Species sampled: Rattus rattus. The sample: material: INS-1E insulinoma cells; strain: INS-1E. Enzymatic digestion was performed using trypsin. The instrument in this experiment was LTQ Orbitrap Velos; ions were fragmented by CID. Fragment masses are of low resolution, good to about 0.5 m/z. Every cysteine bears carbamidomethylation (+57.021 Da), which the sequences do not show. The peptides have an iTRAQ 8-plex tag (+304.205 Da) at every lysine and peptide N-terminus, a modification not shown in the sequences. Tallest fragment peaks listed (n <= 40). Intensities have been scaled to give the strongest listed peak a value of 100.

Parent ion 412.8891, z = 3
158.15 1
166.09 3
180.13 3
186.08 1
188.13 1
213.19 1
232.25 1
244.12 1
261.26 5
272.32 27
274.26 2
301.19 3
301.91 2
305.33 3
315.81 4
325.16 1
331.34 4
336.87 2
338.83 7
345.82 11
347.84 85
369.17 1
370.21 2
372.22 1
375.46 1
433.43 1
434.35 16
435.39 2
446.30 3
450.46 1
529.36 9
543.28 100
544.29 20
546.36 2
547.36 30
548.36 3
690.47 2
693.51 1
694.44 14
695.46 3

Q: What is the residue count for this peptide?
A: 8 residues in total.

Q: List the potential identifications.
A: ELM(ox)PDVGR
Certainty: 99%

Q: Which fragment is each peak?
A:
mz,ion
331.34,y3
166.09,y3++
446.30,y4
543.28,y5
272.32,y5++
345.82,y6++
434.35,b1
547.36,b2
694.44,b3
347.84,b3++
529.36,b2-H2O
435.39,b1 iso1
544.29,y5 iso1
548.36,b2 iso1
695.46,b3 iso1

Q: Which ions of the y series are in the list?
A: y3, y4, y5 and y6.

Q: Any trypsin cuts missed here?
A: Zero missed sites.

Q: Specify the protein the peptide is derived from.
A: Probable E3 ubiquitin-protein ligase HERC4 (Herc4, Q5PQN1, Rattus norvegicus), residues 836 to 843.